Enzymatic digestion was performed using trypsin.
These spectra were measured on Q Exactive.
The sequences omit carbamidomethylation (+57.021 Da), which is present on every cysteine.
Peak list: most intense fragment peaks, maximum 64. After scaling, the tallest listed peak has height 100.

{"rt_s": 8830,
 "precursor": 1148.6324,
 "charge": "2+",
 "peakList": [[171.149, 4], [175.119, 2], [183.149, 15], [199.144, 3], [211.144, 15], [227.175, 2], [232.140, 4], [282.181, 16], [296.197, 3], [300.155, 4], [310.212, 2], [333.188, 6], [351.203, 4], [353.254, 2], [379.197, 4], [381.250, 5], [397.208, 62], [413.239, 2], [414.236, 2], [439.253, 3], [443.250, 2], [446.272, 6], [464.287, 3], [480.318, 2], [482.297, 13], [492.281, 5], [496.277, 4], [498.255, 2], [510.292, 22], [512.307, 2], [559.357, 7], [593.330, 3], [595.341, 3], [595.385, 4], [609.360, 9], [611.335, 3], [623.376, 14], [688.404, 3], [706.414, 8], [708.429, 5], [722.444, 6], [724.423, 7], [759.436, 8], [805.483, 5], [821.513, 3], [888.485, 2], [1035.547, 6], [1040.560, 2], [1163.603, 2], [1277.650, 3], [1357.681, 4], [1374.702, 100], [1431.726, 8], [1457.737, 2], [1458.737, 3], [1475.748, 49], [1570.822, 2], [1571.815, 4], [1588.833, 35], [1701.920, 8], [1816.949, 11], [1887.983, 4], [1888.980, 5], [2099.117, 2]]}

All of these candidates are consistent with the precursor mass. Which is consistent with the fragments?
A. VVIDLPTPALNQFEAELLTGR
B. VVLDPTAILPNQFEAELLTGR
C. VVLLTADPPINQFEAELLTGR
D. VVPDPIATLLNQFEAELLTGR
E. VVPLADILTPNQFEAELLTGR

Option E. For the b and y ions, the match counts are 12 for A, 13 for B, 12 for C, 13 for D and 23 for E.

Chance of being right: 0.99
Peak identities:
- 1374.702: y12
- 397.208: internal-PLAD
- 1475.748: y13
- 1588.833: y14
- 510.292: internal-PLADI
- 282.181: internal-PLA
- 183.149: internal-PL-CO
- 211.144: internal-PL
- 623.376: internal-PLADIL
- 1816.949: y16
- 1701.920: y15
- 759.436: y7
- 559.357: y5
- 333.188: y3
- 1035.547: y9
- 446.272: y4
- 381.250: internal-VPLA
- 708.429: b7
- 1888.980: y17 13C
- 171.149: a2
- 1887.983: y17
- 1357.681: y12-NH3
- 300.155: internal-LAD
- 1571.815: y14-NH3
- 232.140: y2
- 1277.650: y11
- 595.341: b6
- 688.404: y6
- 821.513: b8
- 296.197: b3
- 199.144: b2
- 1458.737: y13-H2O 13C
- 888.485: y8
- 1570.822: y14-H2O
- 480.318: b5
- 1457.737: y13-H2O
- 413.239: internal-LADI
- 1040.560: y19-H2O²⁺
- 175.119: y1
- 1163.603: y10
- 443.250: internal-DILT
- 310.212: internal-VPL
- 227.175: internal-IL